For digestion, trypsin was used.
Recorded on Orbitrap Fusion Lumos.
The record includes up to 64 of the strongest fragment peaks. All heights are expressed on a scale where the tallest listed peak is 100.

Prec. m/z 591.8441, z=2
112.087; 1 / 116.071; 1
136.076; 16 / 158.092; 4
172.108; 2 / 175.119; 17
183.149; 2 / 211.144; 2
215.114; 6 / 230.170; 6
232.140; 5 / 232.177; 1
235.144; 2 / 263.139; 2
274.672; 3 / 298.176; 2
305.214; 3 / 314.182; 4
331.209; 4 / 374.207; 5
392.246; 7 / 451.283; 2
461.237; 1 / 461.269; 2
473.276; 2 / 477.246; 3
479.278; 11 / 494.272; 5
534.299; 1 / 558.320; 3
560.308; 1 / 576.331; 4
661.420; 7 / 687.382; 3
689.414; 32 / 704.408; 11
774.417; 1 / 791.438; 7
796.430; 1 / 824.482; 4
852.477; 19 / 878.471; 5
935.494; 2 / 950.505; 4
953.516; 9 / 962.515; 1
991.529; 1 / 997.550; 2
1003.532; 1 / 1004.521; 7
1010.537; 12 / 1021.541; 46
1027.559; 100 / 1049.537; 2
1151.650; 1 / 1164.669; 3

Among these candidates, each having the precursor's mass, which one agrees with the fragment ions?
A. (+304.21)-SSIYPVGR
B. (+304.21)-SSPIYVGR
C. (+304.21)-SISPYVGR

The answer is B. Looking at matched b and y ions, we get 8 for A, 11 for B and 8 for C.

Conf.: very high, 99%
Annotated peaks: immonium R-NH3 at 112.09, immonium Y at 136.08, y1-NH3 at 158.09, y1 at 175.12, internal-PI-CO at 183.15, internal-PI at 211.14, y2-NH3 at 215.11, y2 at 232.14, internal-YV-CO at 235.14, internal-YV at 263.14, internal-SPI at 298.18, intact tag at 305.21, y3-NH3 at 314.18, y3 at 331.21, internal-PIY at 374.21, b1 at 392.25, a2 at 451.28, internal-SPIY at 461.24, b2-H2O at 461.27, internal-PIYV at 473.28, y4-NH3 at 477.25, b2 at 479.28, y4 at 494.27, b3-H2O at 558.32, b3 at 576.33, a4 at 661.42, y6-NH3 at 687.38, b4 at 689.41, y6 at 704.41, y7-NH3 at 774.42, y7 at 791.44, a5 at 824.48, b5 at 852.48